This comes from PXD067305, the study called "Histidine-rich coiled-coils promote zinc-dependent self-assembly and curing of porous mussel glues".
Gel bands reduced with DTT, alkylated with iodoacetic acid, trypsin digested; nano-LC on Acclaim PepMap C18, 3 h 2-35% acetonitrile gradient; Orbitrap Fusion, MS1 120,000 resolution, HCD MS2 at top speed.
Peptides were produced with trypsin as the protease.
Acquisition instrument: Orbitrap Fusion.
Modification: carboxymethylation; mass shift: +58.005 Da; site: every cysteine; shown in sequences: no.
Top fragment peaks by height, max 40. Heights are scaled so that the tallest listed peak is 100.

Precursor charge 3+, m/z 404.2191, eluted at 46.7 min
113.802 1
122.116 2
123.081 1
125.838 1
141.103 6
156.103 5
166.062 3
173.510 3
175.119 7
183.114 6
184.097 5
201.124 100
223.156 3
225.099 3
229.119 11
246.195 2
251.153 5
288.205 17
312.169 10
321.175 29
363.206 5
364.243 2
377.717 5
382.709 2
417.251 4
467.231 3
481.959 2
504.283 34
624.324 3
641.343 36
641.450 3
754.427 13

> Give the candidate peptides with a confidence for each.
{"DLDIIHSELR": "secure"}

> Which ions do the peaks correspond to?
175.119 (y1), 201.124 (a2), 223.156 (internal IH-CO), 225.099 (internal HS), 229.119 (b2), 251.153 (internal IH), 288.205 (y2), 312.169 (y5-H2O++), 321.175 (y5++), 377.717 (y6++), 417.251 (y3), 467.231 (internal IHSE), 504.283 (y4), 641.343 (y5), 754.427 (y6)